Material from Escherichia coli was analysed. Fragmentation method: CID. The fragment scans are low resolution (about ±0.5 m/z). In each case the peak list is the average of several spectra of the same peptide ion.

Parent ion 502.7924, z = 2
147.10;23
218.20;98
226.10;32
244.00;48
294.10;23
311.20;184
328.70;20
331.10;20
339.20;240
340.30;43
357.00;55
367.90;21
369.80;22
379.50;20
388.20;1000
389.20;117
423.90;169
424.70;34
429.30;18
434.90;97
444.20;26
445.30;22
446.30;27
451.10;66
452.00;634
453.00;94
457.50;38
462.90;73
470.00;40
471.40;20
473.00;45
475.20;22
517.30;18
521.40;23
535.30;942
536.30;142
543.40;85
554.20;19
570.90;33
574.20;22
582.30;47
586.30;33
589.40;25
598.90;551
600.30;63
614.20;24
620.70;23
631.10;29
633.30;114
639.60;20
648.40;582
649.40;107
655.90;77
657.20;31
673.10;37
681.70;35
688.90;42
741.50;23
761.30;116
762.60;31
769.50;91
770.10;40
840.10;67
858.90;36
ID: ENILFGLAK, probability 99%
Theoretical neutral mass: 1003.5702 Da
Cleavages seen: 7 of 8
Protein match: Autoinducer 2 import ATP-binding protein LsrA (lsrA, P77257)
Stretches of unproven order: E1-N2
Labelled peaks:
147.10;23 [y1]
218.20;98 [y2]
226.10;32 [b2-18]
244.00;48 [b2]
294.10;23 [unassigned]
311.20;184 [unassigned]
328.70;20 [unassigned]
331.10;20 [y3]
339.20;240 [b3-18]
340.30;43 [unassigned]
357.00;55 [unassigned]
367.90;21 [unassigned]
369.80;22 [unassigned]
379.50;20 [unassigned]
388.20;1000 [y4]
389.20;117 [y4 13C]
423.90;169 [unassigned]
424.70;34 [unassigned]
429.30;18 [unassigned]
434.90;97 [unassigned]
444.20;26 [unassigned]
445.30;22 [unassigned]
446.30;27 [unassigned]
451.10;66 [unassigned]
452.00;634 [unassigned]
453.00;94 [unassigned]
457.50;38 [unassigned]
462.90;73 [unassigned]
470.00;40 [unassigned]
471.40;20 [unassigned]
473.00;45 [unassigned]
475.20;22 [unassigned]
517.30;18 [y5-18]
521.40;23 [unassigned]
535.30;942 [y5]
536.30;142 [y5 13C]
543.40;85 [unassigned]
554.20;19 [unassigned]
570.90;33 [unassigned]
574.20;22 [unassigned]
582.30;47 [unassigned]
586.30;33 [unassigned]
589.40;25 [unassigned]
598.90;551 [unassigned]
600.30;63 [b5-17]
614.20;24 [unassigned]
620.70;23 [unassigned]
631.10;29 [unassigned]
633.30;114 [unassigned]
639.60;20 [unassigned]
648.40;582 [y6]
649.40;107 [y6 13C]
655.90;77 [unassigned]
657.20;31 [b6-17]
673.10;37 [unassigned]
681.70;35 [unassigned]
688.90;42 [unassigned]
741.50;23 [unassigned]
761.30;116 [y7]
762.60;31 [unassigned]
769.50;91 [b7-18]
770.10;40 [unassigned]
840.10;67 [unassigned]
858.90;36 [unassigned]